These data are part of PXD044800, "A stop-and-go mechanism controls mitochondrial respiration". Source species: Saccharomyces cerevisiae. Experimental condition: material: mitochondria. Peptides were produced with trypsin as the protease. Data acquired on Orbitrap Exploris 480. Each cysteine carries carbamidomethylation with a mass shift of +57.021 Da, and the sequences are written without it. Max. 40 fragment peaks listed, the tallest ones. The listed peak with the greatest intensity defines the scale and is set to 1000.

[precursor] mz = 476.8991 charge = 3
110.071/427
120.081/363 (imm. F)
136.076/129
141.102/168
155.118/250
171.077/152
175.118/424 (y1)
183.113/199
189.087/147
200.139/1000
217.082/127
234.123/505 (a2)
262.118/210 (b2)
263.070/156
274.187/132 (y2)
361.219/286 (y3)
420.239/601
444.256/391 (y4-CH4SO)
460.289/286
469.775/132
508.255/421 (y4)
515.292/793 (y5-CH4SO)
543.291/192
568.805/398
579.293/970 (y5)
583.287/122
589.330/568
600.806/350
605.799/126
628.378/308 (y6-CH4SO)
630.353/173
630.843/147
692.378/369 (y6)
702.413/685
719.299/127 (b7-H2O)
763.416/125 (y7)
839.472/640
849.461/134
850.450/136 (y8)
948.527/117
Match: NFSETSALAM[Oxidation]SVR (99%)
Modifications: oxidation on M10
Calculated monoisotopic mass: 1427.6715 Da
Mass error: +2.8 ppm
Explained intensity: 43%
Bond coverage: 9 of 12
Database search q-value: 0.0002
Residues the ladder does not order: N1-F2, S3-T5
Further peaks fit a co-eluting peptide: NIDM[Oxidation]VHLESVVR [z=3] - 460.289 is y4 | 589.330 is y5 | 702.413 is y6 | 839.472 is y7